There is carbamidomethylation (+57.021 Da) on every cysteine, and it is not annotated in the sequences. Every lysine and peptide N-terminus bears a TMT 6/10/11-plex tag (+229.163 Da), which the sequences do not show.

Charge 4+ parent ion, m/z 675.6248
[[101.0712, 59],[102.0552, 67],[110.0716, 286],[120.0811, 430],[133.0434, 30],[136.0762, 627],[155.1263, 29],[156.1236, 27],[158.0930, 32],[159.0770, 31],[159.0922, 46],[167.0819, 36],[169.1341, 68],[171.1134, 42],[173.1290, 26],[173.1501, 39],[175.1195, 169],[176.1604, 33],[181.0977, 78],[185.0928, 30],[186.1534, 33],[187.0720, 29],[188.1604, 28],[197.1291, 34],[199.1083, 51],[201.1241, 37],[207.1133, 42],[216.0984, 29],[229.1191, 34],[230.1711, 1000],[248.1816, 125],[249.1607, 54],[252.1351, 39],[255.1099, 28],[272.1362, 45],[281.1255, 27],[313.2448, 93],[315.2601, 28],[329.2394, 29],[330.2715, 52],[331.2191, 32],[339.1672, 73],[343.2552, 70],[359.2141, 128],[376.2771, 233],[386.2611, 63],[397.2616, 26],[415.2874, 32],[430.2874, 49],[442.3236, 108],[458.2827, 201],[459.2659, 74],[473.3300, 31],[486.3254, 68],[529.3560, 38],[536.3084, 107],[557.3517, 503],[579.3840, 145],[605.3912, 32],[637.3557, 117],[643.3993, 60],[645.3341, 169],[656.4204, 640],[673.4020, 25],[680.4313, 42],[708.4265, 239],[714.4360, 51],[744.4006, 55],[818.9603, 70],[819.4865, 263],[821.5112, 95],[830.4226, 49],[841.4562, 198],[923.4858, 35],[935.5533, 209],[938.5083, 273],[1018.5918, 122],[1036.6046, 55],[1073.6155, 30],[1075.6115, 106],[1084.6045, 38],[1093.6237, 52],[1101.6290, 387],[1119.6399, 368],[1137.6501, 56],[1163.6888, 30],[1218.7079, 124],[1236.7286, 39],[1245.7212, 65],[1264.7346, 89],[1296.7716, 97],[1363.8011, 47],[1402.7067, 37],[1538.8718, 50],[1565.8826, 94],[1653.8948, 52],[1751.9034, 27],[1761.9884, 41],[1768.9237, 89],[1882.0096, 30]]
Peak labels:
  101.0712 Q immonium
  102.0552 E immonium
  136.0762 Y immonium
  158.0930 y1-17
  175.1195 y1
  230.1711 intact tag
  272.1362 y2-17
  331.2191 a1
  359.2141 b1
  430.2874 a2
  458.2827 b2
  459.2659 y4
  529.3560 a3
  557.3517 b3
  645.3341 y6
  656.4204 b4
  680.4313 int QKPP
  744.4006 y7
  819.4865 b5
  841.4562 y8
  938.5083 y9
  1761.9884 b11
Rank 1: EVVVYLDDNQKPPVGEGLNR
Probability: 0.99
PTMs: only the fixed ones
Molecular formula: C114[13C]8H197N29[15N]2O37
Precursor error: +0.2 ppm
Share of listed intensity explained: 44%
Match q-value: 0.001
Source protein: Nuclear pore complex protein Nup98-Nup96 (NUP98, P52948)
Position in protein: 798-817
Species: Homo sapiens
Observed mass: 2698.470 Da
Order not shown by the fragments: L6-K11, G15-E16, G17-N19

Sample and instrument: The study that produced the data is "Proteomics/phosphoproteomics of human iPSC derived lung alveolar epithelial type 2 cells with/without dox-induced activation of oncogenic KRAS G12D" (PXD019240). organism=Homo sapiens. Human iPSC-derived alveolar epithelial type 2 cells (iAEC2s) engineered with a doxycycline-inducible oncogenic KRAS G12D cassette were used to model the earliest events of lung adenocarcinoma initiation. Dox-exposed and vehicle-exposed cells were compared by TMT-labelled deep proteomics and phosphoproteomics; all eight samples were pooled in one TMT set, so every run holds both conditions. Sample conditions: strain: iPSC line with NKX2-1 GFP and SFTPC tdTomato reporters; material: iPSC-derived alveolar epithelial type 2 cells; genotype: doxycycline-inducible KRAS G12D in AAVS1; extract: whole proteome; tmt mix: doxycycline vs vehicle. Peptides were produced with trypsin as the protease. What were the spectra measured on? Q Exactive HF-X. Where isotope peaks gave a fragment's charge, it was converted to its singly charged m/z.